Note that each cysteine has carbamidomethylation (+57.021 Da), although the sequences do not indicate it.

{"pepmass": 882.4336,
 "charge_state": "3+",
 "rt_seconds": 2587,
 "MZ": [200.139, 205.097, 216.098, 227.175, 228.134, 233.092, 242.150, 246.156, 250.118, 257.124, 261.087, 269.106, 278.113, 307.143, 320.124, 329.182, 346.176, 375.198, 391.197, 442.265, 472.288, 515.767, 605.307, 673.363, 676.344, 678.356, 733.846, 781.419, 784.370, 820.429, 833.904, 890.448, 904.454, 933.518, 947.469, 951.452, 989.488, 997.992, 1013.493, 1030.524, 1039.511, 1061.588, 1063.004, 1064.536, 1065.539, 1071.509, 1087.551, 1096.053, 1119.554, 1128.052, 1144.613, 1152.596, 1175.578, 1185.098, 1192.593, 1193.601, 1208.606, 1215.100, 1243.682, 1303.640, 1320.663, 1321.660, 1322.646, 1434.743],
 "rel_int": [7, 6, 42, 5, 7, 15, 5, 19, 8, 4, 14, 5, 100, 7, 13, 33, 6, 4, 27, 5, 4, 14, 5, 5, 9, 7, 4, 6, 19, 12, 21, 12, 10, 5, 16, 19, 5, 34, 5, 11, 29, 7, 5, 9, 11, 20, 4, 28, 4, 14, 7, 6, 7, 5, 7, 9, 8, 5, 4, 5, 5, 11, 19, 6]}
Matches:
1) YNILM(+15.99)TNLVTSAYDEQLREEAR (confidence 99%)
Molecular formula: C113H181N31O40S
Error: -0.5 ppm
Intensity explained: 48%
Cleavages seen: 11 of 21
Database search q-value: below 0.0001
Source protein: Outer membrane protein assembly factor BamC (bamC, B6EJT1)
Annotation: 246.156 (y2 +AR) | 375.198 (y3 +E) | 1030.524 (y8) | 515.767 (y8++) | 733.846 (y12++) | 784.370 (y13++ +T) | 833.904 (y14++ +V) | 890.448 (y15++ +L) | 947.469 (y16++ +N) | 997.992 (y17++ +T) | 1128.052 (y19++ +LM(+15.99)) | 278.113 (b2 +YN) | 391.197 (b3 +I) | 1013.493 (y8-NH3) | 1096.053 (y19-CH4SO++) | 1175.578 (y20-H2O++) | 261.087 (b2-NH3) | 250.118 (a2) | 200.139 (int NI-CO) | 227.175 (int IL) | 228.134 (int NI) | 242.150 (int QL)
Another precursor seems to contribute: SQLLQQLGTDNEFIR/2 at m/z 881.46, with 216.098 (b2) | 329.182 (b3) | 442.265 (b4) | 678.356 (y5) | 951.452 (y8) | 1064.536 (y9) | 1192.593 (y10)

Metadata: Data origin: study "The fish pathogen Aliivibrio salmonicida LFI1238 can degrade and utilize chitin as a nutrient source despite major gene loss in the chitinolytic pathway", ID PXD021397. Sample: Aliivibrio salmonicida LFI1238. The sample: strain: LFI1238; medium: minimal medium with 1% beta-chitin as sole carbon source; time: mid-exponential phase. The peptides result from digestion with trypsin. The spectra come from Q Exactive, and fragmentation was by HCD.